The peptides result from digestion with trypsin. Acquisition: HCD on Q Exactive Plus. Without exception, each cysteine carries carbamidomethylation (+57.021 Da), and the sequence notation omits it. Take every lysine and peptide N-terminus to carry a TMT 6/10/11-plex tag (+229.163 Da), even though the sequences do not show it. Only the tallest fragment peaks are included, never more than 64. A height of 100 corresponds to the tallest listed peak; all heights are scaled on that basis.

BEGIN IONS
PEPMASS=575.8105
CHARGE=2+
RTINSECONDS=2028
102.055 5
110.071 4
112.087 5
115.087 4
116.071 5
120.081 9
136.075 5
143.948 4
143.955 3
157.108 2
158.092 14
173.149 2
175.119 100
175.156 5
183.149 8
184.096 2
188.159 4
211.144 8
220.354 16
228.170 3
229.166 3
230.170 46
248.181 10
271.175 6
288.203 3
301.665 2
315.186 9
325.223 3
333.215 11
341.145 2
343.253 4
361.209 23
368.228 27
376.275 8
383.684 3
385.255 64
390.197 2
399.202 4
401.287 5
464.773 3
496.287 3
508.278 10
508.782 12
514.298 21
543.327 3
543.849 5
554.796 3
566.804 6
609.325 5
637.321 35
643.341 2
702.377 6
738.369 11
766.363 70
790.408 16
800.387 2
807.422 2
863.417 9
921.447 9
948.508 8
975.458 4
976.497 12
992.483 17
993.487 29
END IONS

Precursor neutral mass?
1149.606 Da; that is (m/z − 1.00728) times 2.

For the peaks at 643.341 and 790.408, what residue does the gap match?
Between the peaks lies a gap of 147.067, matching phenylalanine (F), for which the residue mass is 147.068.

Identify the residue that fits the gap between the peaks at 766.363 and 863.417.
The interval measures 97.054 and matches proline (P), residue mass 97.053.

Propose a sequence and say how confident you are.
MFEEPLR
Match confidence: 0.99
Other contenders: n/a

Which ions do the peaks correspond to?
* 175.119 = y1
* 766.363 = b4
* 385.255 = y3
* 230.170 = intact tag
* 637.321 = b3
* 368.228 = y3-NH3
* 361.209 = b1
* 514.298 = y4
* 790.408 = y6
* 158.092 = y1-NH3
* 976.497 = b6
* 738.369 = a4
* 333.215 = a1
* 508.278 = b2
* 863.417 = b5
* 120.081 = Imm-F
* 211.144 = internal-PL
* 183.149 = internal-PL-CO
* 948.508 = a6
* 566.804 = parent-H2O 2+
* 271.175 = y2-NH3
* 112.087 = Imm-R-NH3
* 609.325 = a3
* 102.055 = Imm-E
* 496.287 = y4-H2O
* 288.203 = y2
* 157.108 = y1-H2O
* 643.341 = y5

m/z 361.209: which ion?
That peak, m/z 361.209, is b1: the first residue (M), charge 1+.

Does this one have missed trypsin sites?
No missed sites.